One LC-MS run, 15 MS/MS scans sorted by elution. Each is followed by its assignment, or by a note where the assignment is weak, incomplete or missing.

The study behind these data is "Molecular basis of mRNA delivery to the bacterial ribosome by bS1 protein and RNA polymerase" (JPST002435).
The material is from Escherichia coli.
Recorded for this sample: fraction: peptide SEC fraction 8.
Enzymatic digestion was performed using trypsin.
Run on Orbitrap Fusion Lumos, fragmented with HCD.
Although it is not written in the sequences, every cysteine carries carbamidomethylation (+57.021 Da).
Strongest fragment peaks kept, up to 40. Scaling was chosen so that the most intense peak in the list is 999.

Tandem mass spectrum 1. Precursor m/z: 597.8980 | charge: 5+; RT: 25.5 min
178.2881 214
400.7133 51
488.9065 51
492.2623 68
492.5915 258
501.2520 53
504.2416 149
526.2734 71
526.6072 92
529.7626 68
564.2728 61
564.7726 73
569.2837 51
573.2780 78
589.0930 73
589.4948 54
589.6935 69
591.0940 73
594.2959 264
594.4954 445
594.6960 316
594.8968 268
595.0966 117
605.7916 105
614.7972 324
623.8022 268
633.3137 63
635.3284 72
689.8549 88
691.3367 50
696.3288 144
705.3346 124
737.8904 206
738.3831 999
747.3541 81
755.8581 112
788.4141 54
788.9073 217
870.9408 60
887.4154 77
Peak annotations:
m/z 738.38: y(13)^2
m/z 594.50: p-NH3^5
m/z 614.80: b(12)-H2O^2
m/z 594.70: p-NH3^5+i
m/z 623.80: b(12)^2
m/z 594.90: p-NH3^5+2i
m/z 594.30: p-H2O^5
m/z 492.59: y(13)^3
m/z 788.91: y(14)^2
m/z 504.24: b(14)^3
m/z 696.33: b(13)-H2O^2
m/z 705.33: b(13)^2
m/z 595.10: p-NH3^5+3i
m/z 755.86: b(14)^2
m/z 526.61: y(14)^3+i
m/z 689.85: y(12)^2
m/z 573.28: b(11)^2
m/z 887.42: y(8)
m/z 564.77: b(11)-H2O^2+i
m/z 635.33: y(6)
m/z 526.27: y(14)^3
m/z 529.76: b(10)^2
m/z 633.31: y(11)^2
m/z 564.27: b(11)-H2O^2
m/z 501.25: b(9)^2
m/z 400.71: b(7)^2
m/z 569.28: y(10)^2
Leading candidate: HAVIHNQSNGSTYTPLQHIHN(+0.98)GQGAFR, probability 85%
Precursor mass error: +4.9 ppm

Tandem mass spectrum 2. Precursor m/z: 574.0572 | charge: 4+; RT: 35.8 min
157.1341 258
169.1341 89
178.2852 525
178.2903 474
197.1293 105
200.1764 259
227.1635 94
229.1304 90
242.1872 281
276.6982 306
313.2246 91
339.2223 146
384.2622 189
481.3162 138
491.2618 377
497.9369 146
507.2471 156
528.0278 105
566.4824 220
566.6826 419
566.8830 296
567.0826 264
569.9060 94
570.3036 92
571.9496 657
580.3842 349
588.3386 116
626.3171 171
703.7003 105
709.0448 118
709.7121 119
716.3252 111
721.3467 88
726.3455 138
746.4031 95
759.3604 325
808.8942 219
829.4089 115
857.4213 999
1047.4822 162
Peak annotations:
m/z 857.42: y(16)^2
m/z 571.95: y(16)^3
m/z 580.38: b(6)
m/z 759.36: y(14)^2
m/z 242.19: int LK
m/z 157.13: a(2)
m/z 808.89: y(15)^2
m/z 384.26: b(4)
m/z 1047.48: y(10)
m/z 339.22: b(7)^2
m/z 481.32: b(5)
m/z 829.41: y(8)
m/z 716.33: y(7)
m/z 703.70: y(20)^3
m/z 528.03: y(20)^4
m/z 197.13: int PV
m/z 313.22: b(3)
m/z 169.13: int PV-CO
Leading candidate: ALKAPVPVYAHVSMIN(-17.03)GDDGKK, probability 35%

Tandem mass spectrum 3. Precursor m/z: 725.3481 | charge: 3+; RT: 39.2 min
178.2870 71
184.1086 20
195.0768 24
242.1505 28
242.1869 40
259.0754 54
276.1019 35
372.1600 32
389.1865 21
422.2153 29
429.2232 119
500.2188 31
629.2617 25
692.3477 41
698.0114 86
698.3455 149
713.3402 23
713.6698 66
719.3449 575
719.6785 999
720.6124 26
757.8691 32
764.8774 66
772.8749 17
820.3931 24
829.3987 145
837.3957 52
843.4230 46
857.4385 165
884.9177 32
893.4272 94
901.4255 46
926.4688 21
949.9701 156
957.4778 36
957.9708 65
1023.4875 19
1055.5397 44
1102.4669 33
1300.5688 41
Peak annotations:
m/z 719.68: p-NH3^3
m/z 719.34: p-H2O^3
m/z 857.44: y(7)
m/z 949.97: y(16)^2
m/z 829.40: y(14)^2
m/z 429.22: y(7)^2
m/z 893.43: y(15)^2
m/z 764.88: y(13)^2
m/z 259.08: b(2)-NH3
m/z 1055.54: y(9)
m/z 1300.57: b(11)-NH3
m/z 276.10: b(2)
m/z 1102.47: b(9)-NH3
m/z 884.92: y(15)-NH3^2
m/z 372.16: b(3)-NH3
m/z 500.22: b(4)-NH3
m/z 242.15: int LQ
m/z 629.26: b(5)-NH3
m/z 820.39: y(14)-H2O^2
m/z 389.19: b(3)
m/z 1023.49: y(17)^2
Leading candidate: QM(+15.99)LQEMGREPTPE(+14.02)ELAER, probability 15%; alternatively QM(+15.99)LQEMGREPTPEELAE(+14.02)R, probability 10%; alternatively QM(+15.99)LQEMGREPTPEE(+14.02)LAER, probability 10%

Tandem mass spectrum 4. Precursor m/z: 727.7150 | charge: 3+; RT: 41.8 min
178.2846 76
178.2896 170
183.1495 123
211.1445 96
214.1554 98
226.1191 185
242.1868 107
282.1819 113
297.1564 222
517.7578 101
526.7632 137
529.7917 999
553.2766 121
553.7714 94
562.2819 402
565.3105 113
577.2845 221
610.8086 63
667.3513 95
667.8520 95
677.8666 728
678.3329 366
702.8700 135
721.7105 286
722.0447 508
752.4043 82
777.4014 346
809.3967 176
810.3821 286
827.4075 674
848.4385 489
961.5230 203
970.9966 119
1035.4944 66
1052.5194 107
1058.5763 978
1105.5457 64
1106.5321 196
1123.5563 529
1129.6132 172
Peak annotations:
m/z 529.79: y(10)^2
m/z 1058.58: y(10)
m/z 677.87: y(13)^2
m/z 827.41: b(7)
m/z 1123.56: b(10)
m/z 722.04: p-NH3^3
m/z 848.44: y(8)
m/z 562.28: b(10)^2
m/z 678.33: y(6)
m/z 777.40: y(7)
m/z 721.71: p-H2O^3
m/z 810.38: b(7)-NH3
m/z 297.16: int PQA
m/z 577.28: y(5)
m/z 961.52: y(9)
m/z 1106.53: b(10)-NH3
m/z 226.12: int PQ
m/z 809.40: b(7)-H2O
m/z 1129.61: y(11)
m/z 526.76: b(9)^2
m/z 702.87: b(13)^2
m/z 183.15: int PL-CO
m/z 553.28: b(10)-H2O^2
m/z 282.18: int APL
m/z 565.31: y(11)^2
m/z 1052.52: b(9)
m/z 517.76: b(9)-H2O^2
m/z 214.16: a(2)
m/z 211.14: int PL
m/z 667.85: b(12)^2+i
m/z 667.35: b(12)^2
m/z 553.77: b(10)-NH3^2
m/z 752.40: b(14)^2
m/z 1035.49: b(9)-NH3
m/z 1105.55: b(10)-H2O
m/z 610.81: b(11)^2
Leading candidate: QIYEHGVPQAPLAVTGE(+14.02)TEK, probability 20%; alternatively QIYEHGVPQAPLAVTGETE(+14.02)K, probability 20%

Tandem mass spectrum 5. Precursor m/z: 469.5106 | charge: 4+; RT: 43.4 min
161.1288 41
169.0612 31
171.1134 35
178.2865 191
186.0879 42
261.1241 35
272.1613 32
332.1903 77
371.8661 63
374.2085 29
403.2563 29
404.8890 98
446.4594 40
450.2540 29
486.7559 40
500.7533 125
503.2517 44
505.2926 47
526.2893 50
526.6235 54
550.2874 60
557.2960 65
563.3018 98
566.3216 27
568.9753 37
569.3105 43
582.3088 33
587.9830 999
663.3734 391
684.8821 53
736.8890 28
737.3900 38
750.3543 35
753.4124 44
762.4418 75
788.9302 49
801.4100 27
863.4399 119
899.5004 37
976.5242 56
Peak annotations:
m/z 587.98: y(15)^3
m/z 663.37: y(5)
m/z 863.44: b(8)
m/z 404.89: b(11)^3
m/z 332.19: y(5)^2
m/z 762.44: y(6)
m/z 557.30: b(10)^2
m/z 371.87: b(10)^3
m/z 976.52: b(9)
m/z 526.62: y(13)^3+i
m/z 684.88: y(11)^2
m/z 526.29: y(13)^3
m/z 788.93: y(13)^2
m/z 753.41: y(12)^2
m/z 569.31: y(14)^3+i
m/z 186.09: int GQ
m/z 737.39: b(13)^2+i
m/z 568.98: y(14)^3
m/z 899.50: y(7)
m/z 261.12: int PY
m/z 171.11: b(2)
m/z 272.16: y(2)-H2O
m/z 403.26: y(3)
m/z 374.21: int PYL
m/z 450.25: y(7)^2
m/z 736.89: b(13)^2
m/z 566.32: y(4)
Leading candidate: IGQAHDIQIHVPYLE(+14.02)K, probability 80%; alternatively IGQAHDIQIHVPYLEK(+14.02), probability 5%

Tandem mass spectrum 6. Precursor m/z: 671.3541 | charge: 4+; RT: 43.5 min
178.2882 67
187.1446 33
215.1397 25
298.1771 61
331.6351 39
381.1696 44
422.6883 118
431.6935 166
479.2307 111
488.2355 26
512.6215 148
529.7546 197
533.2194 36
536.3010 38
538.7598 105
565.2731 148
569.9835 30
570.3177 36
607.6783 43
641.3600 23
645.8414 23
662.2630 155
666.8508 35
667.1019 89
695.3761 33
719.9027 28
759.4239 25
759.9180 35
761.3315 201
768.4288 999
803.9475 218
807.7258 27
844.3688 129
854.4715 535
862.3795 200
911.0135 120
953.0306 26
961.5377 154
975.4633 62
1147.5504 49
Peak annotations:
m/z 768.43: y(14)^2
m/z 854.47: y(16)^2
m/z 803.95: y(15)^2
m/z 761.33: b(6)
m/z 862.38: b(7)
m/z 662.26: b(5)
m/z 961.54: y(18)^2
m/z 512.62: y(14)^3
m/z 844.37: b(7)-H2O
m/z 911.01: y(17)^2
m/z 667.10: p-NH3^4
m/z 975.46: b(8)
m/z 1147.55: b(10)
m/z 607.68: y(17)^3
m/z 536.30: y(15)^3
m/z 570.32: y(16)^3+i
m/z 533.22: b(4)-H2O
m/z 666.85: p-H2O^4
m/z 759.92: y(14)-NH3^2
m/z 187.14: int TI-CO
m/z 569.98: y(16)^3
m/z 719.90: y(13)^2
m/z 953.03: y(18)-NH3^2
m/z 215.14: int TI
m/z 759.42: y(14)-H2O^2
m/z 641.36: y(18)^3
Leading candidate: M(+15.99)FQQE(-18.01)VTITAPNGLHTRPAAQFVK, probability 35%

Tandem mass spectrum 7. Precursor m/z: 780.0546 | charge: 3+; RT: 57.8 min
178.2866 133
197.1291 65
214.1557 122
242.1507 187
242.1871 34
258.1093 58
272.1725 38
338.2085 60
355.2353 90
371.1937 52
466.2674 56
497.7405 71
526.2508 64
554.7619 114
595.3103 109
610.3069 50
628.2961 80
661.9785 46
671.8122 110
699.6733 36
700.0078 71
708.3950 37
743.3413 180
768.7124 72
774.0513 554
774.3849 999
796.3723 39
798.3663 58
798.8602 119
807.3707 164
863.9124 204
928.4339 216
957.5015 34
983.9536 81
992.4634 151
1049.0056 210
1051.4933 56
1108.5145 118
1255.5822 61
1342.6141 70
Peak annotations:
m/z 774.38: p-NH3^3
m/z 774.05: p-H2O^3
m/z 928.43: y(17)^2
m/z 1049.01: y(19)^2
m/z 863.91: y(16)^2
m/z 242.15: b(2)
m/z 743.34: y(14)^2
m/z 807.37: y(15)^2
m/z 992.46: y(18)^2
m/z 214.16: a(2)
m/z 798.86: y(15)-NH3^2
m/z 1108.51: y(11)
m/z 554.76: y(11)^2
m/z 671.81: y(13)^2
m/z 595.31: b(5)-NH3
m/z 355.24: b(3)
m/z 983.95: y(18)-NH3^2
m/z 628.30: y(12)^2
m/z 497.74: y(9)^2
m/z 700.01: y(19)^3+i
m/z 1342.61: y(13)
m/z 526.25: y(10)^2
m/z 1255.58: y(12)
m/z 338.21: b(3)-NH3
m/z 258.11: int QE
m/z 798.37: y(15)-H2O^2
m/z 466.27: b(4)-NH3
m/z 1051.49: y(10)
m/z 371.19: int LQE
m/z 610.31: y(5)
m/z 661.98: y(18)^3
m/z 796.37: y(7)
m/z 272.17: y(2)
m/z 708.40: b(6)-NH3
m/z 699.67: y(19)^3
Leading candidate: QLLQELQE(+14.02)SFGGPTGEHNSPR, probability 90%
Precursor mass error: +3.0 ppm

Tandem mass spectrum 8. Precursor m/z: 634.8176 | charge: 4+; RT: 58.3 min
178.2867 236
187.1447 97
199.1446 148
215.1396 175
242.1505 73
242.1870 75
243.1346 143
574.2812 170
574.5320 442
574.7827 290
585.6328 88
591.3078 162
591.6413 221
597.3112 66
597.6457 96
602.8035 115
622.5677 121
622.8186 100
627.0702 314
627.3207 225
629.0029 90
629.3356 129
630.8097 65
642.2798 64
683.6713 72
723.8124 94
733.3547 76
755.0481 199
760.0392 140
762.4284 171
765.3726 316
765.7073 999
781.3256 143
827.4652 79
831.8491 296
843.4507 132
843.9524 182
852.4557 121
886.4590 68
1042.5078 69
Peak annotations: none
Leading candidate: unassigned

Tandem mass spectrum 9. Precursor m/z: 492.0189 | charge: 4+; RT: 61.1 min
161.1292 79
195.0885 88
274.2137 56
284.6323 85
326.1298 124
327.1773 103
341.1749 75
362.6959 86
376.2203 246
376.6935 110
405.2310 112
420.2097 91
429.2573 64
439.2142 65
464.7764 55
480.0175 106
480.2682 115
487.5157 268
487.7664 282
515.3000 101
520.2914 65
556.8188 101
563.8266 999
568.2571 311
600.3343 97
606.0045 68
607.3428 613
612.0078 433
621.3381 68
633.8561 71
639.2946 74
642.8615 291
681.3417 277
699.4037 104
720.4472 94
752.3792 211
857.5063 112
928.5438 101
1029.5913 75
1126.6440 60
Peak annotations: none
Leading candidate: no reliable match

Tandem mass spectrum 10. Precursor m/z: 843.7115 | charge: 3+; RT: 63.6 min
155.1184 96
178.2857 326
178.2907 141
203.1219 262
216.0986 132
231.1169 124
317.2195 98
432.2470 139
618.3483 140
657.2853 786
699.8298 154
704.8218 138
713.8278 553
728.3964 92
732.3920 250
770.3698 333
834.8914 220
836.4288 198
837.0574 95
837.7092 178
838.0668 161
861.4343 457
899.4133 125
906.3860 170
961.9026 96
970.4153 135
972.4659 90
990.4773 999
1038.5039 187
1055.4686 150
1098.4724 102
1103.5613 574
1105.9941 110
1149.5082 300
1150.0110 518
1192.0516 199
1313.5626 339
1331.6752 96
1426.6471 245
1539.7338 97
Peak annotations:
m/z 1150.01: y(20)^2+i
m/z 1149.51: y(20)^2
m/z 203.12: a(2)
m/z 1426.65: b(14)
m/z 837.71: p-NH3^3
m/z 906.39: y(15)^2
m/z 1055.47: y(18)^2
m/z 970.42: y(16)^2
m/z 231.12: b(2)
m/z 1105.99: y(19)^2
m/z 961.90: y(16)-NH3^2
Leading candidate: VMSTGLQGGTSFMEDYTYHFEK isolated at M+1, probability 90%

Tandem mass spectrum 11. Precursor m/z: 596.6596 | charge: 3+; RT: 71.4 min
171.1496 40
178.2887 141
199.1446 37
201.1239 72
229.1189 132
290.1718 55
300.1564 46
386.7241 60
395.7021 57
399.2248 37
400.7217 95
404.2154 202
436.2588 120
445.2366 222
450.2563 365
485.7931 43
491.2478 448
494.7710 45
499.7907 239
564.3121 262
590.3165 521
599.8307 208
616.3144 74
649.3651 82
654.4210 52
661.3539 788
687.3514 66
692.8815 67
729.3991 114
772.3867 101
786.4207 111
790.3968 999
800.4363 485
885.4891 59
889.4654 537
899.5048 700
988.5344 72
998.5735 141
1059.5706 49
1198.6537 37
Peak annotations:
m/z 790.40: y(7)
m/z 661.35: y(6)
m/z 899.50: b(8)
m/z 889.47: y(8)
m/z 590.32: y(5)
m/z 800.44: b(7)
m/z 491.25: y(4)
m/z 450.26: b(8)^2
m/z 564.31: b(10)^2
m/z 499.79: b(9)^2
m/z 445.24: y(8)^2
m/z 599.83: b(11)^2
m/z 404.22: y(3)
m/z 998.57: b(9)
m/z 229.12: int VE
m/z 729.40: b(6)
m/z 772.39: y(7)-H2O
m/z 400.72: b(7)^2
m/z 649.37: b(12)^2
m/z 616.31: b(5)
m/z 988.53: y(9)
m/z 201.12: int VE-CO
m/z 692.88: b(13)^2
m/z 395.70: y(7)^2
m/z 290.17: y(2)
m/z 1059.57: y(10)
m/z 300.16: int VEA
m/z 494.77: y(9)^2
m/z 171.15: int VV-CO
m/z 199.14: int VV
m/z 399.22: int AVVE
m/z 1198.65: b(11)
Leading candidate: MNKEILAVVEAVSNE(+14.02)K, probability 90%
Precursor mass error: +4.0 ppm

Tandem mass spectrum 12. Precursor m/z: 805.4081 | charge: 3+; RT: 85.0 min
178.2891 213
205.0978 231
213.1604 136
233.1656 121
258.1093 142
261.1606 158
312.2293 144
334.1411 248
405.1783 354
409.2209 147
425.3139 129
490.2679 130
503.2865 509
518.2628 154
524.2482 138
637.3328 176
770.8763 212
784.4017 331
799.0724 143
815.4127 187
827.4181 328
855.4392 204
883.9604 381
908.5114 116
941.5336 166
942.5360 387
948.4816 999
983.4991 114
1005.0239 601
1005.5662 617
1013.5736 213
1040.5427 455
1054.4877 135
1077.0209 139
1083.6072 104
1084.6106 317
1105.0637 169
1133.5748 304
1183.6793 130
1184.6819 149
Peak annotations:
m/z 948.48: y(16)^2
m/z 1005.02: y(17)^2
m/z 1040.54: y(18)^2
m/z 883.96: y(15)^2
m/z 405.18: b(4)
m/z 784.40: y(6)
m/z 827.42: y(14)^2
m/z 1133.57: y(20)^2
m/z 334.14: b(3)
m/z 205.10: b(2)
m/z 770.88: y(13)^2
m/z 855.44: y(7)
m/z 815.41: b(15)^2
m/z 637.33: y(5)
m/z 1105.06: y(19)^2
m/z 261.16: int FI
m/z 518.26: b(5)
m/z 409.22: y(3)
m/z 799.07: p-H2O^3
m/z 258.11: int EQ
m/z 524.25: y(4)
m/z 490.27: a(5)
m/z 233.17: int FI-CO
m/z 983.50: y(8)
Leading candidate: FGEAIELLEQGDKQAFIDSFR isolated at M+1, probability 99%

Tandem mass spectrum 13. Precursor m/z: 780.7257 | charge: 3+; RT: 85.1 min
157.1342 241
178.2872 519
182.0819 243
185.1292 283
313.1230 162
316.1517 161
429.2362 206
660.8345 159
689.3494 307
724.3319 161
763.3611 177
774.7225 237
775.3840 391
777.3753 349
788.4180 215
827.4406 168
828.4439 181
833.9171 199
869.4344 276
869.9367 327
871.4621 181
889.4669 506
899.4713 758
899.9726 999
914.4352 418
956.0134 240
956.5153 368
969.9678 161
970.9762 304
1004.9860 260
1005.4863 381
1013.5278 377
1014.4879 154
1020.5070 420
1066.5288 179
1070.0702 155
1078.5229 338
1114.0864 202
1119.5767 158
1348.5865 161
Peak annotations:
m/z 889.47: y(8)
m/z 1020.51: y(9)
m/z 914.44: y(16)^2
m/z 1078.52: y(19)^2
m/z 689.35: y(6)
m/z 970.98: y(17)^2
m/z 185.13: b(2)
m/z 157.13: a(2)
m/z 774.72: p-H2O^3
m/z 788.42: y(7)
m/z 871.46: y(8)-H2O
m/z 316.15: int TVD
m/z 1119.58: y(10)
Leading candidate: LASQLSGWELNVMTVDDLQAK plus a sodium ion in place of a proton (+21.982 Da), site not determined, probability 40%

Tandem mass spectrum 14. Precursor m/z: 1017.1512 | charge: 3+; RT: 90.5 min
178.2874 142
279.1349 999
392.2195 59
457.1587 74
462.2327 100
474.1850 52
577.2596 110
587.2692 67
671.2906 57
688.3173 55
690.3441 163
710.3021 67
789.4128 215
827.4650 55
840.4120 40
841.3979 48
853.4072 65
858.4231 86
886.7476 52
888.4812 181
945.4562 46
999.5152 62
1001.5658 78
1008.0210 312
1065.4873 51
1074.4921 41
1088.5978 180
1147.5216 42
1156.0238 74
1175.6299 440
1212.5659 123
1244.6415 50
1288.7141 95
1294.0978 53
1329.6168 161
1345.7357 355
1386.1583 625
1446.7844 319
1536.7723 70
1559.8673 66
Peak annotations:
m/z 279.13: y(2)
m/z 1386.16: b(24)^2
m/z 1329.62: b(23)^2
m/z 1212.57: b(21)^2
m/z 1156.02: b(20)^2
m/z 853.41: b(15)^2
m/z 392.22: y(3)
m/z 1294.10: b(22)^2
m/z 1065.49: b(19)-H2O^2
m/z 1074.49: b(19)^2
Leading candidate: DKNVAVFDTAFHQTMPEESYLYALPY, probability 90%
Precursor mass error: +3.4 ppm

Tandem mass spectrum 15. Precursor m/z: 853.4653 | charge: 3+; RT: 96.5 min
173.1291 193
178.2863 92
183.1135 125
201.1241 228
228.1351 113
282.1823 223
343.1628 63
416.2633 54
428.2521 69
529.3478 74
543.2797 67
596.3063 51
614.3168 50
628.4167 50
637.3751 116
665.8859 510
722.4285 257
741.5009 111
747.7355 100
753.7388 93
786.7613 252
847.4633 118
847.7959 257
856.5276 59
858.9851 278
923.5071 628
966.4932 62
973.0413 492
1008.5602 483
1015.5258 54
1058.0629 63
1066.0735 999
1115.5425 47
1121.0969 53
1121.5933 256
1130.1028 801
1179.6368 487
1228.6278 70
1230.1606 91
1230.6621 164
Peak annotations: none
Leading candidate: unidentified